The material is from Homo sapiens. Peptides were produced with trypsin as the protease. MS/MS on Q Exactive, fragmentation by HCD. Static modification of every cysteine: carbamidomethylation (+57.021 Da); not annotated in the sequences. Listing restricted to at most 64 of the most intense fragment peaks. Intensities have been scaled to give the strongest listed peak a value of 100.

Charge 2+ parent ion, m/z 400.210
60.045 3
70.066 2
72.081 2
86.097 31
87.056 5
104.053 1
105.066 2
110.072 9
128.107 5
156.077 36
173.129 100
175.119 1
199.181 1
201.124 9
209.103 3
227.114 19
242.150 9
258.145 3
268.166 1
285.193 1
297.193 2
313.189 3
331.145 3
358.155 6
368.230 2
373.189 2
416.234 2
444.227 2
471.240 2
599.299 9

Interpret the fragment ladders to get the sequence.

Since the precursor at m/z 400.210 has charge 2+, its neutral mass is 798.405 Da.

y ladder as read from the C-terminus, with water plus a proton (19.018) as the base:
y1 156.077: +137.059 = H
y2 227.114: +71.037 = A
y3 358.155: +131.041 = M
y4 471.240: +113.085 = L/I
y 599.299: +128.059 = a gap consistent with Q, or A + G
Step from the last y ion to MH+: 200.11 = a gap consistent with L/I + S, or T + V

b ladder as read from the N-terminus, with a proton (1.007) as the base:
b2 201.124: +200.117 = a gap consistent with L/I + S, or T + V
b3 258.145: +57.021 = G

b 258.145 plus y 471.240 differs from the neutral mass plus two protons by 71.03 = A

Putting the steps together: {200.117}GALMAH. This is not a full sequence. I and L are not distinguished.

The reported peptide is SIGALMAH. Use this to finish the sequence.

200.117: SI, 200.116 by calculation
The whole peptide comes to 798.406 Da, against 798.405 measured.

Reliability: 0.99
Fragment ions: a2 = 173.129, y1 = 156.077, imm L/I = 86.097, y2 = 227.114, y6 = 599.299, imm H = 110.072, IGA internal = 242.150, b2 = 201.124, y3 = 358.155, b3 = 258.145, a1 = 60.045, y2-H2O = 209.103, y4 = 471.240, GALM internal = 373.189, imm M = 104.053